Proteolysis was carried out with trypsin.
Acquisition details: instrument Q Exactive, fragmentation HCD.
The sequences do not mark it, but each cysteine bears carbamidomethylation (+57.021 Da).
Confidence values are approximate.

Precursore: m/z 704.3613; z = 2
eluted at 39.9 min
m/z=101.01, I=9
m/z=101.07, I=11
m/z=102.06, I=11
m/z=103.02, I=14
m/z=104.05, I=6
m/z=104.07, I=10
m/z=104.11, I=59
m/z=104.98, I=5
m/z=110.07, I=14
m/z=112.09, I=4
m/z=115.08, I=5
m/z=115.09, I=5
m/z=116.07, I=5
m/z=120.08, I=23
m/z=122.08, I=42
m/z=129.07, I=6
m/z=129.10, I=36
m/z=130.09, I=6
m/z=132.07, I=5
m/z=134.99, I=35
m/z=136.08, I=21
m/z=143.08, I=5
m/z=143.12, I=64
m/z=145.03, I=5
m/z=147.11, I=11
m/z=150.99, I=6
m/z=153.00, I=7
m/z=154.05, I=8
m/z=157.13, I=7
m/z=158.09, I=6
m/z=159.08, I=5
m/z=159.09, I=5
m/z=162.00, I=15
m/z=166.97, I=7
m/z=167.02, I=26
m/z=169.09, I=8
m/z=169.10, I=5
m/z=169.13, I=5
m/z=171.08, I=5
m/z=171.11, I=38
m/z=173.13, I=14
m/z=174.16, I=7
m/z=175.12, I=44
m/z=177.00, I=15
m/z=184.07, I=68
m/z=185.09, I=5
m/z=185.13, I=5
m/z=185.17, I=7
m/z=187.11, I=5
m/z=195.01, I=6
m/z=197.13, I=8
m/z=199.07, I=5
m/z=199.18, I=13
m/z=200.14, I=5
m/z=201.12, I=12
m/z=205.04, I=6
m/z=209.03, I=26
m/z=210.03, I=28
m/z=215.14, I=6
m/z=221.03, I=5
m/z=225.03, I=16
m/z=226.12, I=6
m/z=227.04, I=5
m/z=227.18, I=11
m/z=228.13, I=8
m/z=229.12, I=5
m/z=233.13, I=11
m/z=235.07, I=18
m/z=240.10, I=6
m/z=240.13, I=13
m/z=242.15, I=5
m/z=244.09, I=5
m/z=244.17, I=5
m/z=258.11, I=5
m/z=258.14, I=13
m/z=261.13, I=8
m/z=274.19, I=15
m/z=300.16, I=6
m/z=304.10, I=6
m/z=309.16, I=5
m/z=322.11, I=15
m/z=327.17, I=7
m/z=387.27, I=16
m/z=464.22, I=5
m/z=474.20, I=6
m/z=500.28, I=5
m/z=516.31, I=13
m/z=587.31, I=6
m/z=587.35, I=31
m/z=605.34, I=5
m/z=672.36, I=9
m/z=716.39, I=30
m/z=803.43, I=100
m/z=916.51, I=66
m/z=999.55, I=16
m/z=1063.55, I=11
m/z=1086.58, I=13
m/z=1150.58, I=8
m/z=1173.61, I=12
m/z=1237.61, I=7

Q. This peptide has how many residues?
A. Peptide length = 13 residues.

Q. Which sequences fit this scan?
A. GLSSM[+15.9949]LSEAEIVR [99%]

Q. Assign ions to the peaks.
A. {"y7": 803.43, "y8": 916.51, "a2": 143.12, "y1": 175.12, "b2": 171.11, "y5": 587.35, "y6": 716.39, "y3": 387.27, "y9-CH4SO": 999.55, "int SSM[+15.9949]": 322.11, "y2": 274.19, "b3": 258.14, "y10-CH4SO": 1086.58, "y4": 516.31, "b3-H2O": 240.13, "y11-CH4SO": 1173.61, "imm. E": 102.06, "y9": 1063.55, "p-CH4SO 2+": 672.36, "y10": 1150.58, "b4-H2O": 327.17, "y11": 1237.61, "y1-NH3": 158.09, "imm. M": 104.05, "b5-H2O": 474.20, "int SSM[+15.9949]-H2O": 304.10, "imm. R-NH3": 112.09}

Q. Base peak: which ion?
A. You are looking at y7 at m/z 803.43, which corresponds to the last 7 residues (SEAEIVR), charge 1+.